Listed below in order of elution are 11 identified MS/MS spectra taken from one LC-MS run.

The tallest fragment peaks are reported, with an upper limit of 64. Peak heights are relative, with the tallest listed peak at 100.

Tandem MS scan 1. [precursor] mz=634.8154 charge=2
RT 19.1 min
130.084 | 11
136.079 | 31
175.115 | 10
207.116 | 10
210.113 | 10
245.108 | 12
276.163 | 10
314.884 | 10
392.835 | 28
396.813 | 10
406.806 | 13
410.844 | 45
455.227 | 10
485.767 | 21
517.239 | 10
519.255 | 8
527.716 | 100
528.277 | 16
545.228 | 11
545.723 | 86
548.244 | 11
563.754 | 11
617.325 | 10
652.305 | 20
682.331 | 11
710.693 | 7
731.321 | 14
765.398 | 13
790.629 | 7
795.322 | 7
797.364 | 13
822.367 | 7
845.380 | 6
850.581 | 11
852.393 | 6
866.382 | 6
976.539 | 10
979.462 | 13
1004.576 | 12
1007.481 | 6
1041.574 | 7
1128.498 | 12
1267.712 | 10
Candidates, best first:
  VDTRDGSYLSR (highly likely, 90%)
Calculated mass: 1267.6157 Da | Backbone bonds with an ion: 3 of 10 | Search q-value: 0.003
Annotated peaks:
ion	m/z
immonium Y	136.079
b4-17	455.227
y9-17^2+	519.255
b7	731.321
y7	797.364
b9	1007.481

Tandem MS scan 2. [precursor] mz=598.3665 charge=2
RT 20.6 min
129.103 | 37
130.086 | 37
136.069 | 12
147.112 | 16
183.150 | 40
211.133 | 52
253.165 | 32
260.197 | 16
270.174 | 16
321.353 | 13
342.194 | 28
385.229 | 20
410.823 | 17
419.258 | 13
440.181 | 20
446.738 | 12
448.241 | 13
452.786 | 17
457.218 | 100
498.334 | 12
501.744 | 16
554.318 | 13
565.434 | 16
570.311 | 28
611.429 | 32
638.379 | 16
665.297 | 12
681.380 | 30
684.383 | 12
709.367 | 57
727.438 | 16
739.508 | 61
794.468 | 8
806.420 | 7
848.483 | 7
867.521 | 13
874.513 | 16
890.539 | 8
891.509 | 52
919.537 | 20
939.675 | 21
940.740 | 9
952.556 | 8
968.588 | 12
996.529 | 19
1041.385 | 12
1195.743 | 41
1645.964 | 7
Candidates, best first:
  ARNDIRPIIK (almost certain, 99%)
Calculated mass: 1194.7197 Da | Backbone bonds with an ion: 6 of 9 | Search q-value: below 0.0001
Annotated peaks:
ion	m/z
y1-18	129.103
y1-17	130.086
y1	147.112
y2	260.197
b3	342.194
y7-17^2+	419.258
b4-17	440.181
b4	457.218
b5	570.311
b6-17	709.367
y6	739.508
b7-17	806.420
y8	968.588

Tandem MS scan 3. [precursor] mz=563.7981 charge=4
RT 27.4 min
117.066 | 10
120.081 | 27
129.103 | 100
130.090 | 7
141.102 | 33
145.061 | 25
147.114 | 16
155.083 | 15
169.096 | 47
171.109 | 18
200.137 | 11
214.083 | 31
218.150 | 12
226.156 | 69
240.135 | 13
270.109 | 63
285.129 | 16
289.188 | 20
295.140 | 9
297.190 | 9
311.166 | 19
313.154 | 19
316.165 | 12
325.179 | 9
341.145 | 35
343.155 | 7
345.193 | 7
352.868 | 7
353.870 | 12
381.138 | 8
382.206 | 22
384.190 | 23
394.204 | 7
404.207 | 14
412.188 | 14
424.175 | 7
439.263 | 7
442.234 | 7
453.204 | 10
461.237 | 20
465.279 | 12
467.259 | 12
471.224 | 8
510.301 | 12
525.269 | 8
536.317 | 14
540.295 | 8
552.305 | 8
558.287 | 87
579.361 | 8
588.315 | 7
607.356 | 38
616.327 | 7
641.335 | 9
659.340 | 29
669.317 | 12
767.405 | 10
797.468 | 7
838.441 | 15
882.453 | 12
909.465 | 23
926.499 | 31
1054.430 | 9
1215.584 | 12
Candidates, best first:
  SGSAPKPAAAAKPAFSGPTPGDAAK (almost certain, 99%)
Calculated mass: 2251.1597 Da | Backbone bonds with an ion: 12 of 24 | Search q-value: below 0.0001
Annotated peaks:
ion	m/z
a2	117.066
immonium F	120.081
y1-18	129.103
b2	145.061
y1	147.114
y2-18	200.137
b3-18	214.083
y2	218.150
internal-PAA	240.135
internal-PGD	270.109
y3	289.188
internal-APK	297.190
internal-PAF	316.165
internal-PGDA	341.145
internal-PAAAA	382.206
y4	404.207
y5	461.237
internal-PKPAA	465.279
internal-PAAAAK	510.301
internal-PKPAAA	536.317
y6	558.287
y7-18	641.335
y7	659.340
b9	767.405
b10	838.441
b11	909.465
y13	1215.584

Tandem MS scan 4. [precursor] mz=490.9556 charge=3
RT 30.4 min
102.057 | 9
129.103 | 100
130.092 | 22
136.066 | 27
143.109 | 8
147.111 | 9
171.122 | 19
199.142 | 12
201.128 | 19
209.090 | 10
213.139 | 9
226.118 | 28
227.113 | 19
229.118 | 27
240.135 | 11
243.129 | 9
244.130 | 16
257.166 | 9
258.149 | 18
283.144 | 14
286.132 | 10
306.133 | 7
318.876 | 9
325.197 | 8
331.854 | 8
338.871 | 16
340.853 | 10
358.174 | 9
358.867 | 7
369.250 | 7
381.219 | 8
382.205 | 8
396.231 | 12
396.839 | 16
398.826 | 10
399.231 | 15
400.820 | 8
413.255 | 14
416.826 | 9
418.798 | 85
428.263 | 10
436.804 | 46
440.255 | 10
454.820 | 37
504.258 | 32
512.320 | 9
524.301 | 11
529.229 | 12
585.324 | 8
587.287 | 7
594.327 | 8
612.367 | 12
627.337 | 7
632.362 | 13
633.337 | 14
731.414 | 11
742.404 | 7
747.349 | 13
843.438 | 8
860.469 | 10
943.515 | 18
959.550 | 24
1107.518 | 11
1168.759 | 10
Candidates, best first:
  LGNKVVEVKDLEK (highly likely, 90%)
Calculated mass: 1469.8453 Da | Backbone bonds with an ion: 6 of 12 | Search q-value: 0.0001
Annotated peaks:
ion	m/z
y1-18	129.103
y1	147.111
y2-18	258.149
b4-17	396.231
b4	413.255
y4	504.258
b5	512.320
y5	632.362
y7-17	843.438
y7	860.469
y8	959.550

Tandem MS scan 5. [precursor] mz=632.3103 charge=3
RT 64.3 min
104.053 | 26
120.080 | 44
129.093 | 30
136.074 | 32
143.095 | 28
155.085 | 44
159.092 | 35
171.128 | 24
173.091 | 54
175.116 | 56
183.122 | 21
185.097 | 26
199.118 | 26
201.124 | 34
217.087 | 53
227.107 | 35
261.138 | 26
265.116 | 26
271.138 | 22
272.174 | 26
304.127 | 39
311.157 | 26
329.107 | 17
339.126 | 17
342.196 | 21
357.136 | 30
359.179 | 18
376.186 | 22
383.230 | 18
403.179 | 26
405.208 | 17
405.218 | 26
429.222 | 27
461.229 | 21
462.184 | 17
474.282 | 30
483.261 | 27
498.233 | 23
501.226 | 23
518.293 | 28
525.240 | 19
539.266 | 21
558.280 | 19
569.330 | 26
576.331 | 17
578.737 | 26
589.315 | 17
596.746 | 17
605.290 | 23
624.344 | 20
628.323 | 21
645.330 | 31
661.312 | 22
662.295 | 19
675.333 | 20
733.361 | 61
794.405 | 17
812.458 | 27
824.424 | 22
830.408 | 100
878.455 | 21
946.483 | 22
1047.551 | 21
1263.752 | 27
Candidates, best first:
  KGLMQSMSTTPGSDWIR (highly likely, 90%)
Calculated mass: 1893.9077 Da | Backbone bonds with an ion: 6 of 16 | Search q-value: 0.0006
Annotated peaks:
ion	m/z
immonium M	104.053
immonium W	159.092
y1	175.116
b5-17^2+	271.138
internal-PGSD	357.136
y3	474.282
y4	589.315
b6-17	628.323
b6	645.330
y6	733.361
y7	830.408

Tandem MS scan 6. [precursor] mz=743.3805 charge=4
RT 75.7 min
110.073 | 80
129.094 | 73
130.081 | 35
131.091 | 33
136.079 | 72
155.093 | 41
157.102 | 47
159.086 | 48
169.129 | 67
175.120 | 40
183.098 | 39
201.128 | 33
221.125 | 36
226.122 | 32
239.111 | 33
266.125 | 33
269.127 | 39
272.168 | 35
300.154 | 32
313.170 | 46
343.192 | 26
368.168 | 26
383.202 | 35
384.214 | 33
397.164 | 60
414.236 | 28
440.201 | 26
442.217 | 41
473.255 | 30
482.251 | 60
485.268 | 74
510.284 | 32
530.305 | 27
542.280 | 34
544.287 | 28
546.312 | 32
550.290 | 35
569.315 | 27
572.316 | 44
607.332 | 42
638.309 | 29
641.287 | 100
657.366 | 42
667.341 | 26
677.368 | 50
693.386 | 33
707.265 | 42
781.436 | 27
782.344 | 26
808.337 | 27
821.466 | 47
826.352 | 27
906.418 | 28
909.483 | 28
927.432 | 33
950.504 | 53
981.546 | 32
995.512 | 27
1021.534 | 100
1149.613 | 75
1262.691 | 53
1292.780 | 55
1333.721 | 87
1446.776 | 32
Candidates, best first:
  IMMHQPSAGVGGTAADIAIQAEQFAATKR (highly likely, 90%)
Calculated mass: 2969.4851 Da | Backbone bonds with an ion: 9 of 28 | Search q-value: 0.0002
Annotated peaks:
ion	m/z
immonium H	110.073
y1	175.120
internal-ADI	300.154
internal-MHQ	397.164
b8-17^2+	440.201
b5	641.287
y14^2+	781.436
b7-17	808.337
y7	821.466
y8	950.504
y9	1021.534
y10	1149.613
y11	1262.691
y12	1333.721

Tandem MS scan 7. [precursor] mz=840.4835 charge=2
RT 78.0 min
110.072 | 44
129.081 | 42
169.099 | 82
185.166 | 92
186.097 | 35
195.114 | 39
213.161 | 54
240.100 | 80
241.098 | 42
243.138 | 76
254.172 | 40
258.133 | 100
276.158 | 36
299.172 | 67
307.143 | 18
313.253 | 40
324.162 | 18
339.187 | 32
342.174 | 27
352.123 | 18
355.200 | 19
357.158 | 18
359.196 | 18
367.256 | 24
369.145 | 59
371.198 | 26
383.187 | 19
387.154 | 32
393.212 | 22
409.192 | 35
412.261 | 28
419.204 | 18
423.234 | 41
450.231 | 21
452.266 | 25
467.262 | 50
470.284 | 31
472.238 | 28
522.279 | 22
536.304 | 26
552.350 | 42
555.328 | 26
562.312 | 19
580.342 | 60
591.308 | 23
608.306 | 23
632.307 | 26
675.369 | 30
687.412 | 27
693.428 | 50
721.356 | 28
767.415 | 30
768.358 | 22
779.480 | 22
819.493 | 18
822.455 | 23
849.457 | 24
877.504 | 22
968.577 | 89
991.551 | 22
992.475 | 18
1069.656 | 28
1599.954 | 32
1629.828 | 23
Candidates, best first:
  VIEQELPAIGQLIEK (highly likely, 90%)
Calculated mass: 1678.9505 Da | Backbone bonds with an ion: 4 of 14 | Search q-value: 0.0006
Annotated peaks:
ion	m/z
a2	185.166
b2	213.161
y2	276.158
y6	687.412
y9	968.577

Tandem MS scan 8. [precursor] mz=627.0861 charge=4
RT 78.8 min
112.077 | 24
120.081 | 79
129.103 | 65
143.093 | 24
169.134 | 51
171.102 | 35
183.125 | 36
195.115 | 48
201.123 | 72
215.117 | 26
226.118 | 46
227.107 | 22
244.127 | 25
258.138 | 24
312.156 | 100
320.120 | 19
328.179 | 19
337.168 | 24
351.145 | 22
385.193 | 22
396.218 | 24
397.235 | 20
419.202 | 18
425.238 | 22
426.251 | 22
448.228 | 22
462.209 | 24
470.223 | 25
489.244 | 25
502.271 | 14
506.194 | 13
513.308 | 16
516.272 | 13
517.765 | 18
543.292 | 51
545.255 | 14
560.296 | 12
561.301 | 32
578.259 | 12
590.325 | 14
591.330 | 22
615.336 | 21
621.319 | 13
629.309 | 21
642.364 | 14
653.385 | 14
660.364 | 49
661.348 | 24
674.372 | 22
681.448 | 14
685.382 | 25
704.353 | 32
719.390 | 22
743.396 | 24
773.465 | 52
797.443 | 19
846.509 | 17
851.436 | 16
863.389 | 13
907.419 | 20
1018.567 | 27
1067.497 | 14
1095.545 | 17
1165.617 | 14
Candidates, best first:
  FGDKIVLPVDLVAASEFNKDAEK (highly likely, 90%)
Calculated mass: 2504.3163 Da | Backbone bonds with an ion: 9 of 22 | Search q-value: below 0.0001
Annotated peaks:
ion	m/z
immonium F	120.081
y1-18	129.103
internal-PVD	312.156
b3	320.120
internal-LPVD	425.238
b4	448.228
b5-18	543.292
b5	561.301
y5	590.325
b6-18	642.364
b6	660.364
y6	704.353
b7	773.465
y7	851.436
y9	1067.497

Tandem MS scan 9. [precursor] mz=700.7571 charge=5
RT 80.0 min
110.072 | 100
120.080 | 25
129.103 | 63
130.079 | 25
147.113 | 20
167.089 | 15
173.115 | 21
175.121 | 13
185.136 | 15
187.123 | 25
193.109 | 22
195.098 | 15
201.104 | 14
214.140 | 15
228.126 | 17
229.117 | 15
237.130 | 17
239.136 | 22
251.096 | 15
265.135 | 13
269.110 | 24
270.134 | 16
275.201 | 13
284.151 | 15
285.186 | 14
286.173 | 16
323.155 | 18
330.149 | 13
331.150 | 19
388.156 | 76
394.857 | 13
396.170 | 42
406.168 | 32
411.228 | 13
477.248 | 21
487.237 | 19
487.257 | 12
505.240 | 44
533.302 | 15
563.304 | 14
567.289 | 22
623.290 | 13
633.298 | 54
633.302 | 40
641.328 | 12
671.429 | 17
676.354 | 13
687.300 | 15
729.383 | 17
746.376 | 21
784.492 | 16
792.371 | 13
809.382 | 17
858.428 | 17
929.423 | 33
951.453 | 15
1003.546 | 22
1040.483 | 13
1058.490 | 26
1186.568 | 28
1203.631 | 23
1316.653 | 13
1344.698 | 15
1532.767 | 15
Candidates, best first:
  HMHVQIIDDVAGHTLAAASSIEAEVRATEGDKK (highly likely, 90%)
Calculated mass: 3498.7525 Da | Backbone bonds with an ion: 10 of 32 | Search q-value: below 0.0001
Annotated peaks:
ion	m/z
immonium H	110.072
y1-18	129.103
y1	147.113
b2-18	251.096
b2	269.110
b3-18	388.156
b3	406.168
b4	505.240
b5	633.298
b6	746.376
y9	1003.546
y11	1203.631
b12	1316.653
y14	1532.767

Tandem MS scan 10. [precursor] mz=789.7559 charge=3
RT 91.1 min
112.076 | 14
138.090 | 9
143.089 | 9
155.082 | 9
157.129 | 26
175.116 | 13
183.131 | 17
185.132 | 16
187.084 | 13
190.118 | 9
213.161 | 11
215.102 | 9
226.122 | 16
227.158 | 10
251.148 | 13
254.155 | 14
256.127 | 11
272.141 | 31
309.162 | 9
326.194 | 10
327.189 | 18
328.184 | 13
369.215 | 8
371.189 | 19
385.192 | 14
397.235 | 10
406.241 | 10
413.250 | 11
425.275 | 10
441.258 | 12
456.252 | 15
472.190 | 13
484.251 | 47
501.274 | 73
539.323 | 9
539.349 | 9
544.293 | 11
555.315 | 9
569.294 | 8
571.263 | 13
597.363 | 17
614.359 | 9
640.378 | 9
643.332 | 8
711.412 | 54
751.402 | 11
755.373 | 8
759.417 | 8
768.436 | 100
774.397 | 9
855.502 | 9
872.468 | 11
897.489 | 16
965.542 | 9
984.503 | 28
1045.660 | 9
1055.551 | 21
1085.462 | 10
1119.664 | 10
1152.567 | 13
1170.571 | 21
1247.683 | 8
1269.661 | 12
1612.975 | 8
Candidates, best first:
  ALSMVDGVVLLVDASEGPLPQTR (almost certain, 99%)
Calculated mass: 2366.2515 Da | Backbone bonds with an ion: 12 of 22 | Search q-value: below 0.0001
Annotated peaks:
ion	m/z
internal-GP	155.082
y1	175.116
b2	185.132
internal-VL	213.161
internal-VD	215.102
y4^2+	251.148
b3-18	254.155
b4-18	385.192
b5-18	484.251
y4	501.274
y5	614.359
y6	711.412
y7-17	751.402
b8-18	755.373
y7	768.436
b9	872.468
y8	897.489
y9	984.503
y10	1055.551
y11-18	1152.567
y11	1170.571
y12	1269.661

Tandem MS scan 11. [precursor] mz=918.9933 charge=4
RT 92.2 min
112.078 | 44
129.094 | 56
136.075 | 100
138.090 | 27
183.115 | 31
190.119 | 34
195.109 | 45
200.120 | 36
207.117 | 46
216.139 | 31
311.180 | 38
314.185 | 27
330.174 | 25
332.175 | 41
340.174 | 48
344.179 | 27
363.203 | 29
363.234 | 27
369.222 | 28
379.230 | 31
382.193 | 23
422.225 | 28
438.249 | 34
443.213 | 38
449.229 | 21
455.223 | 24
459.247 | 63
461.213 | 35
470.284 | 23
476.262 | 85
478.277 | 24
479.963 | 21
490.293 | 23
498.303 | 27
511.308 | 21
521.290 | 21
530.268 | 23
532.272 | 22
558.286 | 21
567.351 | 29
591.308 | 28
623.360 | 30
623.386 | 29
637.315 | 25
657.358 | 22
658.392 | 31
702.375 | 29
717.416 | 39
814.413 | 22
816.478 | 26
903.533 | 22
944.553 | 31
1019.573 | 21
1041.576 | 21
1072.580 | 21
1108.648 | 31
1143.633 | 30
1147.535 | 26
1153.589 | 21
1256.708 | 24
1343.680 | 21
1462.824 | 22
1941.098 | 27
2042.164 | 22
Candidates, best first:
  SKITVEVPFSELKPEIDQAYAALAQQVQIPGFR (highly likely, 90%)
Calculated mass: 3671.9563 Da | Backbone bonds with an ion: 10 of 32 | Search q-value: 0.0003
Annotated peaks:
ion	m/z
immonium Y	136.075
b2	216.139
b7^2+	379.230
y4	476.262
b12-17^2+	657.358
b6	658.392
y6	717.416
y7	816.478
y8	944.553
y9	1072.580
y10	1143.633
y11	1256.708

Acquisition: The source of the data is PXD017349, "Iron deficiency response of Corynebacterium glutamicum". The analysed material came from Corynebacterium glutamicum ATCC 13032. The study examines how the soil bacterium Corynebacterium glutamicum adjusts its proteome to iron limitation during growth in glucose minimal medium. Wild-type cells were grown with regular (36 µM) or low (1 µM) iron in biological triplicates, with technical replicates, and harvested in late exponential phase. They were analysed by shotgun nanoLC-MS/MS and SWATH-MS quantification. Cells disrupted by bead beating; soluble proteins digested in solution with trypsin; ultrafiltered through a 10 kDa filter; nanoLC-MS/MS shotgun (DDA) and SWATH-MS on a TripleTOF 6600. Conditions of this sample: strain: ATCC 13032; genotype: wild type; material: cells; medium: glucose minimal medium; time: late exponential phase; treatment: regular iron; dose: 36 µM iron. Cleaved with trypsin. The spectra were recorded on TripleTOF 6600.